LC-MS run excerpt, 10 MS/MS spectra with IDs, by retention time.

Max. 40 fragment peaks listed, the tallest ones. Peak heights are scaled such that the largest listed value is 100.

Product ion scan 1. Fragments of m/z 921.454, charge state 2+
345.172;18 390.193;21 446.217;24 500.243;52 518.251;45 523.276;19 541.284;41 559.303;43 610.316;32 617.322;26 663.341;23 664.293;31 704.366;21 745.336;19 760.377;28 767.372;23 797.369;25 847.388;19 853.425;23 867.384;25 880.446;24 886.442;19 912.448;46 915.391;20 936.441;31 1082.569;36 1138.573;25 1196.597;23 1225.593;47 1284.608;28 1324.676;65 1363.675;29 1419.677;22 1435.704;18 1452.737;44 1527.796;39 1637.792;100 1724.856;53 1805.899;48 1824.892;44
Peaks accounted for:
- 390.19: y4
- 518.25: y5
- 617.32: y6
- 704.37: y7
- 867.38: y8
- 1082.57: y10
- 1196.60: y11
- 345.17: b4
- 446.22: b5
- 559.30: b6
- 760.38: b8
- 1138.57: b11
- 1225.59: b12
- 1324.68: b13
- 1452.74: b14
- 1637.79: b16
- 1724.86: b17
- 500.24: y5-H2O
- 936.44: y9-H2O
- 541.28: b6-H2O
- 1435.70: b14-NH3
- 912.45: p-H2O++
Proposed peptide: TTAATLSNKSYSVQGQSV, secure, 99%

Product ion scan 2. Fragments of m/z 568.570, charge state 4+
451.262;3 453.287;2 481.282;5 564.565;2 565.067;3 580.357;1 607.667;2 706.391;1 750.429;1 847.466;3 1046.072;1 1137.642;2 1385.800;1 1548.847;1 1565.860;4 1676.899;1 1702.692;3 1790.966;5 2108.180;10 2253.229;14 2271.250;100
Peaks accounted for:
- 451.26: y3
- 1565.86: y12
- 847.47: y13++
- 1790.97: y14
- 481.28: b4
- 706.39: b6
- 607.67: b15+++
- 1548.85: y12-NH3
- 1676.90: y13-NH3
- 453.29: a4
- 2271.25: p
Proposed peptide: NRPIPQWIRMKTGNKIRY, probable, 90%

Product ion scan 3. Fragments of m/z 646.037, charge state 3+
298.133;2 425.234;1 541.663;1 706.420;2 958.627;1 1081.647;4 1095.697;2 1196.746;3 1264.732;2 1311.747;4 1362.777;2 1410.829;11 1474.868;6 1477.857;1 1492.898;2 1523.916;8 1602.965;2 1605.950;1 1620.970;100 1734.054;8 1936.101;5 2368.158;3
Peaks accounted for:
- 958.63: y8
- 1095.70: y9
- 1196.75: y10
- 1311.75: y11
- 1410.83: y12
- 1523.92: y13
- 1620.97: y14
- 1734.05: y15
- 1602.97: y14-H2O
- 298.13: b3-H2O
- 1936.10: p
- 425.23: internal-PLVD
Proposed peptide: DSLPLVDTHSKRTLLIK, secure, 99%

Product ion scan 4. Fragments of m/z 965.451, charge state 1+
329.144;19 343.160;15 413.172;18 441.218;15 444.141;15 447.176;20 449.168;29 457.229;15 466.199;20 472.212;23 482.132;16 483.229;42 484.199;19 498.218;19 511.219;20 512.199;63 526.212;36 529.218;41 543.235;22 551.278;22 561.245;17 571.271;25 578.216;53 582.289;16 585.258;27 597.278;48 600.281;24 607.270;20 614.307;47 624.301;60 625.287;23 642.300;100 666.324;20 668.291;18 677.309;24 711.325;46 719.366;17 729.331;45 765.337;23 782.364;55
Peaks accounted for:
- 551.28: y5
- 529.22: b5
- 642.30: b6
- 729.33: b7
- 711.33: b7-H2O
- 782.36: b8-H2O
- 614.31: a6
- 329.14: internal-VDN
- 343.16: internal-DNL
Proposed peptide: EAVDNLSAF, secure, 99%

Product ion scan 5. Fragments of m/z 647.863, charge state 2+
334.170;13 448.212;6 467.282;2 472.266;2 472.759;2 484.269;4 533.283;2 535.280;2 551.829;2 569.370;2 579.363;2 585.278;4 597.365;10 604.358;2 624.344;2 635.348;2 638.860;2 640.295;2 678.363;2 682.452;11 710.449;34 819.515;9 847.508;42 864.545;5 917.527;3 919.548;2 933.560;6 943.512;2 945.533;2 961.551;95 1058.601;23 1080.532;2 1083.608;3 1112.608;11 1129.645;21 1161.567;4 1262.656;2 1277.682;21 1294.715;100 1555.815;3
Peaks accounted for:
- 334.17: y3
- 448.21: y4
- 585.28: y5
- 597.37: b5
- 710.45: b6
- 847.51: b7
- 961.55: b8
- 1058.60: b9
- 1129.65: b10
- 579.36: b5-H2O
- 472.27: b8-H2O++
- 472.76: b8-NH3++
- 1112.61: b10-NH3
- 569.37: a5
- 682.45: a6
- 819.52: a7
- 933.56: a8
- 638.86: p-H2O++
- 1294.72: p
Proposed peptide: VRVELLHNPAF, secure, 99%

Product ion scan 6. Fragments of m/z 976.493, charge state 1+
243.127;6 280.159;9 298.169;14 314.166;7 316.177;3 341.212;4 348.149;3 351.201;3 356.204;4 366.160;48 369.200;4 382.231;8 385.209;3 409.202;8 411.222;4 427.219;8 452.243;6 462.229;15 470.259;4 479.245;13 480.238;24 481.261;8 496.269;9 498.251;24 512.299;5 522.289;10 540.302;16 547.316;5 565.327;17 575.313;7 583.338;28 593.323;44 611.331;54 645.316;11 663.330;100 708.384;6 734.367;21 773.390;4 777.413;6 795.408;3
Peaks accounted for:
- 366.16: y3
- 479.25: y4
- 663.33: y6
- 734.37: y7
- 243.13: b2
- 314.17: b3
- 411.22: b4
- 498.25: b5
- 611.33: b6
- 708.38: b7
- 795.41: b8
- 348.15: y3-H2O
- 645.32: y6-H2O
- 480.24: b5-H2O
- 593.32: b6-H2O
- 777.41: b8-H2O
- 470.26: a5
- 583.34: a6
- 280.16: internal-PSL-H2O
- 298.17: internal-PSL
- 385.21: internal-SLPS
Proposed peptide: ELAPSLPSY, secure, 99%

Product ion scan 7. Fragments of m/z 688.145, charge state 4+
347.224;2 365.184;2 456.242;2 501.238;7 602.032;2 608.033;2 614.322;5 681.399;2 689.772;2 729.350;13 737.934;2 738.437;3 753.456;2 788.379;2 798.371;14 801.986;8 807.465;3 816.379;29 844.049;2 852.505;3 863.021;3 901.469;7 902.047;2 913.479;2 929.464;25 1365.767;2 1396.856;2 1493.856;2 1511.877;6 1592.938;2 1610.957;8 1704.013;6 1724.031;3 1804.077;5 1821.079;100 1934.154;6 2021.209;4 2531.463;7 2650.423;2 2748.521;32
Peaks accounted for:
- 347.22: y3
- 1396.86: y12
- 1511.88: y13
- 1610.96: y14
- 1724.03: y15
- 1821.08: y16
- 1934.15: y17
- 2021.21: y18
- 501.24: b4
- 614.32: b5
- 729.35: b6
- 365.18: b6++
- 816.38: b7
- 929.46: b8
- 1493.86: y13-H2O
- 1592.94: y14-H2O
- 1804.08: y16-NH3
- 902.05: y16-H2O++
- 798.37: b7-H2O
- 788.38: a7
- 901.47: a8
Proposed peptide: RETNLDSLPLVDTHSKRTLLIKTV, probable, 90%

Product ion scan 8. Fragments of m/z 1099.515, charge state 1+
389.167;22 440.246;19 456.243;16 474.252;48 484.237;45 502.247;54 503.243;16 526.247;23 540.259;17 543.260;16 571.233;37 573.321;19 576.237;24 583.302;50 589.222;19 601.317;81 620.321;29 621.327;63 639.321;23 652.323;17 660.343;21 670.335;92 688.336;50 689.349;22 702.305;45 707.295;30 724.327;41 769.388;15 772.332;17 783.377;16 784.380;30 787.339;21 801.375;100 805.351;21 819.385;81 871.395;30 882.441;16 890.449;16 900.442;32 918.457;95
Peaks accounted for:
- 389.17: b4
- 502.25: b5
- 601.32: b6
- 819.39: b8
- 918.46: b9
- 484.24: b5-H2O
- 583.30: b6-H2O
- 670.34: b7-H2O
- 801.38: b8-H2O
- 900.44: b9-H2O
- 474.25: a5
- 573.32: a6
- 890.45: a9
- 503.24: b5 M+1
Proposed peptide: ETTGIVSMVY, probable, 90%

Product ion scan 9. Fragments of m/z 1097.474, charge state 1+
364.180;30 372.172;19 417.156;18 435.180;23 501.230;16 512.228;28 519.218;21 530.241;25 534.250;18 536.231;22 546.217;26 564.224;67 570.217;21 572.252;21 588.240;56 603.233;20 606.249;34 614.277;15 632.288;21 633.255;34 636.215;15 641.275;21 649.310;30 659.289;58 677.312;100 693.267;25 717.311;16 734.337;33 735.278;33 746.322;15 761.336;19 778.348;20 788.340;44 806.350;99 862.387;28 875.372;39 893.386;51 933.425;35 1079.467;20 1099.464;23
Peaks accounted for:
- 534.25: y4
- 435.18: b4
- 564.22: b5
- 677.31: b6
- 806.35: b7
- 893.39: b8
- 546.22: b5-H2O
- 659.29: b6-H2O
- 788.34: b7-H2O
- 875.37: b8-H2O
- 536.23: a5
- 649.31: a6
- 778.35: a7
- 1079.47: p-H2O
- 372.17: internal-EEL
- 417.16: internal-SAEE
Proposed peptide: FSAEELESW, secure, 99%

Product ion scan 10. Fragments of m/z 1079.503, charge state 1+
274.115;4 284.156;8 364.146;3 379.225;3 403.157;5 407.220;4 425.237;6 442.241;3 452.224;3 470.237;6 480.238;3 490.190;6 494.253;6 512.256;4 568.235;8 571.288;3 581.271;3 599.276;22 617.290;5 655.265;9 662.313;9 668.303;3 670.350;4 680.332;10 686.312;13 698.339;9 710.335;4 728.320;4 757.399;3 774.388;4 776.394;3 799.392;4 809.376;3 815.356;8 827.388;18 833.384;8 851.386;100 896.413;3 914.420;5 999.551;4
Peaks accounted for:
- 568.24: y4
- 655.27: y5
- 851.39: y7
- 425.24: b4
- 698.34: b6
- 827.39: b7
- 914.42: b8
- 364.15: y3-H2O
- 833.38: y7-H2O
- 407.22: b4-H2O
- 494.25: b5-H2O
- 680.33: b6-H2O
- 809.38: b7-H2O
- 896.41: b8-H2O
- 670.35: a6
- 799.39: a7
- 274.12: internal-SW
- 284.16: internal-PVS
- 403.16: internal-SWE
- 470.24: internal-PVSW
- 490.19: internal-SWES
- 599.28: internal-PVSWE
- 686.31: internal-PVSWES
Proposed peptide: EVPVSWESF, secure, 99%

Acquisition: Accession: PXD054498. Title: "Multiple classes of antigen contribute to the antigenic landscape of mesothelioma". Origin (species): Homo sapiens. The sample: material: pleural effusion cells; clinical group: epithelioid malignant pleural mesothelioma; extract: HLA class I peptides (W6/32 immunoprecipitation). The workflow contained no protease digestion step. MS instrument: Bruker Daltonics timsTOF series.